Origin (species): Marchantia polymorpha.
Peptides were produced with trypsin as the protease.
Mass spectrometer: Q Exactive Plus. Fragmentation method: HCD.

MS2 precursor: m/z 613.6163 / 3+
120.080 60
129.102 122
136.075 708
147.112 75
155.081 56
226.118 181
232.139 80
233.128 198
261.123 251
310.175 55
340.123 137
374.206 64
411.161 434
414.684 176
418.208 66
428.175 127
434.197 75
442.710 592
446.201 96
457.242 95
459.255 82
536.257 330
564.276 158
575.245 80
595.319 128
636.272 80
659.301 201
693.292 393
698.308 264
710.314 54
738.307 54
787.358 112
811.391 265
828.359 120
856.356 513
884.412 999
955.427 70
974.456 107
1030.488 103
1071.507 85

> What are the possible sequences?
{"DSHAPGAGYVPQSDFYK": "high, 99%"}

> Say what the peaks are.
884.412 -> y7 | 136.075 -> immonium Y | 442.710 -> y7++ | 856.356 -> b9 | 411.161 -> b4 | 693.292 -> b8 | 659.301 -> y5 | 226.118 -> int PQ | 340.123 -> b3 | 428.175 -> int PQSD | 129.102 -> y1-H2O | 828.359 -> a9 | 787.358 -> y6 | 446.201 -> int PGAGY | 457.242 -> y3 | 575.245 -> int PQSDF | 636.272 -> b7 | 434.197 -> y7-NH3++ | 147.112 -> y1 | 955.427 -> b10 | 120.080 -> immonium F | 155.081 -> int PG | 310.175 -> y2 | 738.307 -> int PQSDFY
Probable second peptide in the scan: GVPYISTYDGR, 2+, precursor 614.30. Ions: 232.139 -> y2 | 698.308 -> y6 | 811.391 -> y7 | 974.456 -> y8 | 1071.507 -> y9